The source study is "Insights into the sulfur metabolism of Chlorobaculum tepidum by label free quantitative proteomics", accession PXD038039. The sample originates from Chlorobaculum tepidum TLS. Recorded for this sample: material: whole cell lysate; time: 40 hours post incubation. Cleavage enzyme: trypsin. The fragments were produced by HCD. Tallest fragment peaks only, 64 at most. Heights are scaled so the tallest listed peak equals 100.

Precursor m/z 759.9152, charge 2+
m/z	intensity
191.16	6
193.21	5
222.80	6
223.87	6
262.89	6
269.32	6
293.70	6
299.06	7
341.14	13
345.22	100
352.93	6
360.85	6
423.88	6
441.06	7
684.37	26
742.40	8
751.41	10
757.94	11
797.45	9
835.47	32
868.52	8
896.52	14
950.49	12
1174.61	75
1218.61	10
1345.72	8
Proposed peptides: {"GIIREDLVYDLGR": "90%"}
Modified residues: none; Theoretical neutral mass: 1517.8202 Da; Mass error: -2.9 ppm; Bonds covered: 5 of 12; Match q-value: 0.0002; Protein match: Adenylylsulfate reductase, alpha subunit (apsA, Q8KE27); Observed mass: 1517.816 Da; Order not fixed by the main ion series: G1-E5, Y9-D10, L11-R13
Peak identities: 345.22: y3; 684.37: b6; 751.41: precursor-NH3 2+; 797.45: b7; 835.47: y7; 868.52: a8; 896.52: b8; 950.49: y8; 1174.61: b10; 1218.61: y10-NH3